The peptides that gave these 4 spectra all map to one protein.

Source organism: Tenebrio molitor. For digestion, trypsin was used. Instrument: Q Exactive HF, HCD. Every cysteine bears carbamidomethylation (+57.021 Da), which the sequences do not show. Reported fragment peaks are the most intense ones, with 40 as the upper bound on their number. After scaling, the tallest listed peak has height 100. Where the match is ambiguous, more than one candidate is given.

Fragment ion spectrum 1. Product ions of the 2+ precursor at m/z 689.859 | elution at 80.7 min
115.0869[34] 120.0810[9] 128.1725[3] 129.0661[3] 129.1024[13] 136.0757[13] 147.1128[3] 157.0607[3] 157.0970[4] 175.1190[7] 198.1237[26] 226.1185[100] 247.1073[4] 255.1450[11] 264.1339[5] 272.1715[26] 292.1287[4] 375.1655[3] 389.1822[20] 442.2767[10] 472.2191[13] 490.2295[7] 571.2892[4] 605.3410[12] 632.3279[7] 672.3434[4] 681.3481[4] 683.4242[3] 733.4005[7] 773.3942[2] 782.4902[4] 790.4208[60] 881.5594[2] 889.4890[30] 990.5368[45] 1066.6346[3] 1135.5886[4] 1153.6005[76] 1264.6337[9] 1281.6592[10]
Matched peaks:
m/z 129.1024: VG-28 internal
m/z 136.0757: imm(Y)
m/z 157.0970: VG internal
m/z 175.1190: y1
m/z 198.1237: a2
m/z 226.1185: b2
m/z 255.1450: y2-17
m/z 264.1339: QY-28 internal
m/z 272.1715: y2
m/z 292.1287: QY internal
m/z 389.1822: b3
m/z 442.2767: y4
m/z 472.2191: b4-18
m/z 490.2295: b4
m/z 571.2892: b5-18
m/z 605.3410: y5
m/z 632.3279: y11-18(2+)
m/z 681.3481: prec-17(2+)
m/z 733.4005: y6
m/z 773.3942: y7-17
m/z 790.4208: y7
m/z 889.4890: y8
m/z 990.5368: y9
m/z 1135.5886: y10-18
m/z 1153.6005: y10
m/z 1264.6337: y11-17
m/z 1281.6592: y11
Putative peptide: PQYTVGQYGIPR
Estimated confidence: 0.99
Not ruled out: none

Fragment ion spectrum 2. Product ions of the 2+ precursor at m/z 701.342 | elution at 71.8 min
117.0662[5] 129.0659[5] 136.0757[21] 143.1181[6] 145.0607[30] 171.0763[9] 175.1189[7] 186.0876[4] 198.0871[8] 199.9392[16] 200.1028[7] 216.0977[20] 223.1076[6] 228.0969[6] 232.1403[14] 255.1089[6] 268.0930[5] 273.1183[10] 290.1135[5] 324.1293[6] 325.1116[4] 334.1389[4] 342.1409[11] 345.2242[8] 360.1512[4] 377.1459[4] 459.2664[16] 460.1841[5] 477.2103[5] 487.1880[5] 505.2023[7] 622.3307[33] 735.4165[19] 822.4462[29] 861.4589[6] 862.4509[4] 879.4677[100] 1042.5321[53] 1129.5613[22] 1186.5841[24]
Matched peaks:
m/z 117.0662: a2
m/z 129.0659: GA internal
m/z 136.0757: imm(Y)
m/z 145.0607: b2
m/z 175.1189: y1
m/z 186.0876: GAG internal
m/z 198.0871: b3-18
m/z 216.0977: b3
m/z 232.1403: y2
m/z 255.1089: b4-18
m/z 273.1183: b4
m/z 342.1409: b5-18
m/z 345.2242: y3
m/z 360.1512: b5
m/z 459.2664: y4
m/z 505.2023: b6-18
m/z 622.3307: y5
m/z 735.4165: y6
m/z 822.4462: y7
m/z 861.4589: y8-18
m/z 879.4677: y8
m/z 1042.5321: y9
m/z 1129.5613: y10
m/z 1186.5841: y11
Putative peptide: SGAGSYGSLYNLGR
Estimated confidence: 0.99
Not ruled out: none

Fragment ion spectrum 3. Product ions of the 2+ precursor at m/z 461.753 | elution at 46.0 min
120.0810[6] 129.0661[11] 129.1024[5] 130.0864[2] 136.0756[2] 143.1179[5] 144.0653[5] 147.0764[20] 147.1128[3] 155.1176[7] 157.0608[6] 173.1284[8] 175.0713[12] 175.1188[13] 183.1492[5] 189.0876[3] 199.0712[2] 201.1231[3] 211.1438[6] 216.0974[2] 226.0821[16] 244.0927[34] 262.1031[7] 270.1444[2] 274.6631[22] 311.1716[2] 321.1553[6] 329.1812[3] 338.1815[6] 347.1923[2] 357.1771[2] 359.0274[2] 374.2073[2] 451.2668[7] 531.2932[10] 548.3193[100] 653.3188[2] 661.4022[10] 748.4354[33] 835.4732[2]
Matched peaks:
m/z 136.0756: imm(Y)
m/z 147.0764: a2
m/z 157.0608: b2-18
m/z 173.1284: SL-28 internal
m/z 175.0713: b2
m/z 175.1188: y1
m/z 183.1492: LP-28 internal
m/z 201.1231: SL internal
m/z 211.1438: LP internal
m/z 244.0927: b3-18
m/z 262.1031: b3
m/z 274.6631: y4(2+)
m/z 321.1553: y2-17
m/z 338.1815: y2
m/z 357.1771: b4-18
m/z 374.2073: PLY internal
m/z 451.2668: y3
m/z 531.2932: y4-17
m/z 548.3193: y4
m/z 661.4022: y5
m/z 748.4354: y6
m/z 835.4732: y7
Putative peptide: SSSLPLYR
Estimated confidence: 0.99
Not ruled out: none

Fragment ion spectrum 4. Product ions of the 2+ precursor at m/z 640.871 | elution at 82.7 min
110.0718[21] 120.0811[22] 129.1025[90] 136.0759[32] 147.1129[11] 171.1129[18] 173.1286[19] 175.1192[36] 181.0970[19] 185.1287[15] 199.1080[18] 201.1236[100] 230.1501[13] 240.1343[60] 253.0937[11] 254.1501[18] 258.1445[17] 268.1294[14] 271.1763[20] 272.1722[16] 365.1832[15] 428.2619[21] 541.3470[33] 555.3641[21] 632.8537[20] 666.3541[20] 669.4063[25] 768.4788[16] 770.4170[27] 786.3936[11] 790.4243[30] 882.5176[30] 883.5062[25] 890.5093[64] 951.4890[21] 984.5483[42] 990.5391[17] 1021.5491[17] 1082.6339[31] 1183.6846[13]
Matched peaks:
m/z 171.1129: a2
m/z 175.1192: y1
m/z 181.0970: b2-18
m/z 199.1080: b2
m/z 258.1445: a3
m/z 268.1294: b3-18
m/z 555.3641: y5
m/z 669.4063: y6
m/z 768.4788: y7
m/z 882.5176: y8
m/z 1082.6339: y10
m/z 1183.6846: y11
Putative peptide: PTSLNVNPLLGR
Estimated confidence: 0.99
Not ruled out: none

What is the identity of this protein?
56 kDa early-staged encapsulation-inducing protein (enp-2, Q9Y1W6).

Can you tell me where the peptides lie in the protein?
SGAGSYGSLYNLGR (285-298), PTSLNVNPLLGR (302-313), PQYTVGQYGIPR (509-520), SSSLPLYR (542-549).

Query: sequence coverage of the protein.
46 of 579 residues; coverage 8%.